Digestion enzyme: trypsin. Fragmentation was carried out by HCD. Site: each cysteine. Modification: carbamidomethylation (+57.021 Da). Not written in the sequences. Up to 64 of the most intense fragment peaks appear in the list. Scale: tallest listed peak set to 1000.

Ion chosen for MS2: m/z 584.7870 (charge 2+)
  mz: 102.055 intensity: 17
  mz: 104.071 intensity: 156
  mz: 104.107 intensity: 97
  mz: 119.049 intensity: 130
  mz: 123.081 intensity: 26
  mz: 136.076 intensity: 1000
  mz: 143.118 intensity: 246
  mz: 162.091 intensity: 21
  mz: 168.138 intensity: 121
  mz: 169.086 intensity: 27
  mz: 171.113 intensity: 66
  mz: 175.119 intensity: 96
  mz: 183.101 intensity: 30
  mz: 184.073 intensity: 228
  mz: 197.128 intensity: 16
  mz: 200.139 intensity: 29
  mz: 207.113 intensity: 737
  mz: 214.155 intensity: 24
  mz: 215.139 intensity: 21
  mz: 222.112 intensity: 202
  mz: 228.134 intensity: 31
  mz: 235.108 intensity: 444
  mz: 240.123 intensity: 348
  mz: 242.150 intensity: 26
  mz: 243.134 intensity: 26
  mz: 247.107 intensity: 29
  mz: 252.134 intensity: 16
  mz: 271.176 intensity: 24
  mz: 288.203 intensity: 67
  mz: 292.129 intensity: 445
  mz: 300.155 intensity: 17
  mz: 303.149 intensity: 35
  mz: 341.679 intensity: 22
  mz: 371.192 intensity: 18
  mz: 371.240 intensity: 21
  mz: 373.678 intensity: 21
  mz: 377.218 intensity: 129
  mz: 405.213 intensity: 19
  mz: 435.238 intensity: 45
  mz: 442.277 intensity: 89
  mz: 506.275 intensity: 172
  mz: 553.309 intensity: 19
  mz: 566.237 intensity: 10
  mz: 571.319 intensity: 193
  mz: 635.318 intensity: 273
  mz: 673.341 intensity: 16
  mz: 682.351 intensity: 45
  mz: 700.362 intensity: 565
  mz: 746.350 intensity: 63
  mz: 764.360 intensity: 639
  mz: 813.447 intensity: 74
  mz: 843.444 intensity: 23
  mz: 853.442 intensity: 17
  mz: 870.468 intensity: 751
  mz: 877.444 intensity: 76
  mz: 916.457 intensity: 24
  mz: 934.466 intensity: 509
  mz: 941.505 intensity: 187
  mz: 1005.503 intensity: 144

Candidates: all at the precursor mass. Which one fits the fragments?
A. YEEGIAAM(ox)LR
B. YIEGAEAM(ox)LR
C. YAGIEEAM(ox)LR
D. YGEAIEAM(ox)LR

The answer is C, YAGIEEAM(ox)LR. Matched ions (b and y): 5 for A, 6 for B, 12 for C and 6 for D.

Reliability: 99%
Peak annotations: 102.055 (Imm-E); 136.076 (Imm-Y); 143.118 (GI-CO internal); 171.113 (GI internal); 175.119 (y1); 207.113 (a2); 215.139 (IE-CO internal); 235.108 (b2); 242.150 (AGI internal); 243.134 (IE internal); 271.176 (y2-NH3); 288.203 (y2); 292.129 (b3); 300.155 (GIE internal); 371.192 (AGIE internal); 371.240 (y3-CH4SO); 373.678 (y6-H2O++); 377.218 (a4); 405.213 (b4); 435.238 (y3); 442.277 (y4-CH4SO); 506.275 (y4); 571.319 (y5-CH4SO); 635.318 (y5); 700.362 (y6-CH4SO); 746.350 (y6-H2O); 764.360 (y6); 813.447 (y7-CH4SO); 870.468 (y8-CH4SO); 877.444 (y7); 916.457 (y8-H2O); 934.466 (y8); 941.505 (y9-CH4SO); 1005.503 (y9)